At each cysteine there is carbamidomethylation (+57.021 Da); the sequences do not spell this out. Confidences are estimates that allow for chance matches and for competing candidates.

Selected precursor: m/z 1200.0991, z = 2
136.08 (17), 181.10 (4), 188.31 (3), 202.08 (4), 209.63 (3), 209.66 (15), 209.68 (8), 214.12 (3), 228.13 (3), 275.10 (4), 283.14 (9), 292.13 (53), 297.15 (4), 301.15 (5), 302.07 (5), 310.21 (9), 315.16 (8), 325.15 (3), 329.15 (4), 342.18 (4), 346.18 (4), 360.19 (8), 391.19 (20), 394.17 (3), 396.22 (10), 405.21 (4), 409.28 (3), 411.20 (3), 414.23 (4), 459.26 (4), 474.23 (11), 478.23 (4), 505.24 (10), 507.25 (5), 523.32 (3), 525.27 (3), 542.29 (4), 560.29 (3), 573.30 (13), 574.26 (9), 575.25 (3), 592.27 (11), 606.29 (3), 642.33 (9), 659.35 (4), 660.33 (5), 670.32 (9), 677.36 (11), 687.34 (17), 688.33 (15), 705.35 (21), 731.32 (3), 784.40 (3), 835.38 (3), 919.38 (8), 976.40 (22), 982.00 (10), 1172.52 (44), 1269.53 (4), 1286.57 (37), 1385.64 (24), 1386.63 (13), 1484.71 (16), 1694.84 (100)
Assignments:
731.32 y5
919.38 y7 +GM
976.40 y8 +G
1172.52 y10 +PV
1286.57 y11 +N
1385.64 y12 +V
1484.71 y13 +V
1694.84 y15 +PI
292.13 b2 +YQ
391.19 b3 +V
505.24 b4 +N
592.27 b5 +S
705.35 b6 +L
1269.53 y11-NH3
275.10 b2-NH3
574.26 b5-H2O
575.25 b5-NH3
687.34 b6-H2O
688.33 b6-NH3
784.40 b7-H2O
677.36 a6
202.08 internal NS
214.12 internal VN
228.13 internal QV
283.14 internal VNS-H2O
297.15 internal NSL-H2O
301.15 internal VNS
310.21 internal PIV
315.16 internal NSL
342.18 internal QVN
414.23 internal VNSL
523.32 internal PIVVN
136.08 imm(Y)
Possible peptides:
1. YQVNSLPIVVNPVGGMNCYFK [confident]
Chemical formula: C109H167N27O30S2 | Calculated mass: 2398.1814 Da | Precursor mass error: +1.0 ppm | Share of listed intensity explained: 73% | From protein: DUF2961 domain-containing protein (BSQ49_12450, A0A3Q8CZM0) | Measured neutral mass: 2398.184 Da

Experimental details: Cultures TCA-precipitated, acetone washed, urea lysis with glass-bead disruption, DTT reduction, chloroacetamide alkylation, trypsin digestion, C18 desalting; nanoLC C18 120 min gradient on Q Exactive HF, data-dependent HCD, label-free. Recorded for this sample: organism: Liquorilactobacillus hordei; strain: TMW 1.1822; material: whole culture cells; treatment: none (single culture); time: 10 hour; medium: water kefir medium. The peptides result from digestion with trypsin. Acquisition: HCD on Q Exactive HF.